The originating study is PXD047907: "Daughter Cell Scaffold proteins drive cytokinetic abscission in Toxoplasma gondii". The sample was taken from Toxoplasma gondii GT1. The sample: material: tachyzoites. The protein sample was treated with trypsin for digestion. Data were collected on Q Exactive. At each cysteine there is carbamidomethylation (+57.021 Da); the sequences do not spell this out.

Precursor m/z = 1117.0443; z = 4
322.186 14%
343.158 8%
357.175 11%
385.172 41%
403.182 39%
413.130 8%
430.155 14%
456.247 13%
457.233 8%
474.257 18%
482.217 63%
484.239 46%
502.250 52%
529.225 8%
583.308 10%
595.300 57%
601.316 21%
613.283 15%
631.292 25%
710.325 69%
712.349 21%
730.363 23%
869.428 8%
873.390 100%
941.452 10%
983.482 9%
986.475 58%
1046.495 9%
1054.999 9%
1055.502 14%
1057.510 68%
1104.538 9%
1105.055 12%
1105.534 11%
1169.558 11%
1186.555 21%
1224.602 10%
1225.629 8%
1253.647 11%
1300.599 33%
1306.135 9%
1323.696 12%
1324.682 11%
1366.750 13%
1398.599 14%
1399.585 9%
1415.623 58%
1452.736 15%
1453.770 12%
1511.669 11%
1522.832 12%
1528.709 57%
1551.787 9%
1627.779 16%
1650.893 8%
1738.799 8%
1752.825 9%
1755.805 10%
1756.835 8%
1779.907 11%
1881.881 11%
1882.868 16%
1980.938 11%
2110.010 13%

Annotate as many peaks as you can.
322.186 [y2]; 343.158 [int VEN]; 357.175 [int EVQ]; 385.172 [b4-H2O]; 403.182 [b4]; 430.155 [int ENAD]; 456.247 [int LVEN]; 474.257 [a5]; 482.217 [y3]; 484.239 [b5-H2O]; 502.250 [b5]; 583.308 [b6-H2O]; 595.300 [y4]; 601.316 [b6]; 710.325 [y5]; 712.349 [b7-H2O]; 730.363 [b7]; 873.390 [y6]; 986.475 [y7]; 1057.510 [y8]; 1186.555 [y9]; 1300.599 [y10]; 1306.135 [b24^2]; 1398.599 [y11-NH3]; 1415.623 [y11]; 1511.669 [y12-NH3]; 1528.709 [y12]; 1627.779 [y13]; 1738.799 [y14-NH3]

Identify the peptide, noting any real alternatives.
VSDTVVEPYNATLSVHQLVENADEVQVIDNEALYDICFR
Match confidence: 99%
Alternatives: none in contention

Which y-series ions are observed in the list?
y2, y3, y4, y5, y6, y7, y8, y9, y10, y11, y12 and y13.

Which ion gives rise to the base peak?
That peak, m/z 873.390, is y6: the last 6 residues (YDICFR), charge 1+.

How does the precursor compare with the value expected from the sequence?
theoretical_mz=1117.0431; error=+1.1 ppm.